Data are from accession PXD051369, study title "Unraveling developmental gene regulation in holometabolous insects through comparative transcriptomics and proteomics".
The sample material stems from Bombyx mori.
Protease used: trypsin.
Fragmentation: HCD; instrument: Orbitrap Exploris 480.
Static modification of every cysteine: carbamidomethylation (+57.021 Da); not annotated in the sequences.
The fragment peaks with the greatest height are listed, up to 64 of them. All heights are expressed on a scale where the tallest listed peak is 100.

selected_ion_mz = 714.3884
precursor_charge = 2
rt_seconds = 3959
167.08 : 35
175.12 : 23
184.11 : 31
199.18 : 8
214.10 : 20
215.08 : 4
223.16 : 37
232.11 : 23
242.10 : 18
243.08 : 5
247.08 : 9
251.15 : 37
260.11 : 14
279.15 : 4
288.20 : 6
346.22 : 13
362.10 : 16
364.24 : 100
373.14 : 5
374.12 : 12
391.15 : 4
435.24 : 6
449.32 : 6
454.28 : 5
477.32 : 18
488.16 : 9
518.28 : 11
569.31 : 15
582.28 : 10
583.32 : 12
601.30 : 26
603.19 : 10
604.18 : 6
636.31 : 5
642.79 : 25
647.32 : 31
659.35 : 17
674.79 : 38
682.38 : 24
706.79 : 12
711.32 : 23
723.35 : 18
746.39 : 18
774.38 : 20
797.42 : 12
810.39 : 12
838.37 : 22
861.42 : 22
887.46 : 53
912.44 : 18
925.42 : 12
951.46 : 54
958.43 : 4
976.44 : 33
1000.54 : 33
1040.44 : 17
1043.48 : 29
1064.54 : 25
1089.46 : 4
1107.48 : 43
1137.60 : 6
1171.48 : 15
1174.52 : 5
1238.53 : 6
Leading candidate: LLHIIDSGVGM(+15.99)TR
ID confidence: 0.99
Mods: oxidation on M11
Chemical formula: C61H106N18O19S
Monoisotopic mass: 1426.7602 Da
Precursor error: +1.4 ppm
Intensity explained: 38%
Bond coverage: 7 of 12
From protein: Endoplasmin-like protein (101743498, H9U396)
Organism: Bombyx mori
Order not fixed by the main ion series: G8-T12
Ions assigned: 175.12 [y(1)]; 199.18 [a(2)]; 346.22 [b(3)-H2O]; 364.24 [b(3)]; 449.32 [a(4)]; 477.32 [b(4)]; 569.31 [y(11)-CH4SO++]; 601.30 [y(11)++]; 636.31 [y(6)]; 659.35 [y(7)-CH4SO]; 723.35 [y(7)]; 774.38 [y(8)-CH4SO]; 838.37 [y(8)]; 887.46 [y(9)-CH4SO]; 951.46 [y(9)]; 1000.54 [y(10)-CH4SO]; 1064.54 [y(10)]; 1137.60 [y(11)-CH4SO]